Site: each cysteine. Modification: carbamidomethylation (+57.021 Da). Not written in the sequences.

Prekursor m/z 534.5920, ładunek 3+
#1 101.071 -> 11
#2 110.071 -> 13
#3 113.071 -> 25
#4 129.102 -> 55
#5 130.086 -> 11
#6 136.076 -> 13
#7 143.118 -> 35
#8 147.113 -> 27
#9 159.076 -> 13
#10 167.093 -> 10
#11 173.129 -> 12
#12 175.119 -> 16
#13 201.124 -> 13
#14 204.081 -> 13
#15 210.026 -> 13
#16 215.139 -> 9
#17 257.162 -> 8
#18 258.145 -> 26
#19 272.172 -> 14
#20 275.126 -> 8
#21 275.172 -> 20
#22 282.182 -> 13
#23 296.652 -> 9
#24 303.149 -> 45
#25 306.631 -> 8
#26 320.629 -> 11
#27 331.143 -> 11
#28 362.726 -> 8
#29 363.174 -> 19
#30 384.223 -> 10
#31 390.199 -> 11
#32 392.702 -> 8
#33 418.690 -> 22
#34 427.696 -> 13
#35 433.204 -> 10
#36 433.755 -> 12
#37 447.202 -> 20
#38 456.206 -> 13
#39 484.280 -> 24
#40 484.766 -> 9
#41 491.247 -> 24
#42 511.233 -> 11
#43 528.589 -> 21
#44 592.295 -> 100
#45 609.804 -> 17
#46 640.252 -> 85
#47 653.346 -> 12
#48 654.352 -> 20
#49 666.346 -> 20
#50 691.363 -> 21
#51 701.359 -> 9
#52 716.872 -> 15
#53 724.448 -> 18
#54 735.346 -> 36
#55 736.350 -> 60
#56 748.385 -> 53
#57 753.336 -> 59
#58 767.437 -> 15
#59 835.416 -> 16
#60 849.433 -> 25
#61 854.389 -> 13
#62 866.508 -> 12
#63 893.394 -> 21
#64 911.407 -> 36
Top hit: (+43.01)-MAHEGALTGVTTDQK [confident, 99%]
Theoretical neutral mass: 1600.7515 Da
Protein: Titin (TTN, Q8WZ42)
Protein positions: 1822-1836
Protein's organism: Homo sapiens
Neutral mass: 1600.754 Da
Residues whose order the peaks leave open: M1-A6
Assignments: 101.07 Q immonium | 110.07 H immonium | 129.10 y1-H2O | 130.09 y1-NH3 | 147.11 y1 | 159.08 int TG | 173.13 int VT-CO | 201.12 int VT | 215.14 int LT | 257.16 y2-H2O | 258.15 y2-NH3 | 275.17 y2 | 296.65 y5++ | 320.63 b6++ | 390.20 y3 | 418.69 b8-H2O++ | 427.70 b8++ | 447.20 b9-H2O++ | 456.21 b9++ | 491.25 y4 | 528.59 prec-H2O+++ | 592.30 y5 | 640.25 b6 | 691.36 y6 | 748.39 y7 | 753.34 b7 | 849.43 y8 | 854.39 b8 | 893.39 b9-H2O | 911.41 b9

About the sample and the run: The sample under study is from Homo sapiens. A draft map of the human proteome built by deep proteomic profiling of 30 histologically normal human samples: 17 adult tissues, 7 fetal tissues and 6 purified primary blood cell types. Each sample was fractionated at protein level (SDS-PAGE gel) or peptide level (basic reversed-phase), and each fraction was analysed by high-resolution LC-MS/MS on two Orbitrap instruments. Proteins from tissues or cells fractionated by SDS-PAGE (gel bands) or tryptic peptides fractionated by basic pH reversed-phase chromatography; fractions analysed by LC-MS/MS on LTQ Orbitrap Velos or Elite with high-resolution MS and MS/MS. Recorded for this sample: clinical group: histologically normal; time: adult; material: heart; extract: SDS-PAGE gel protein fractionation; method: gel fractionation, LTQ Orbitrap Velos; fraction: 12. The protease here was trypsin. Fragmentation = HCD.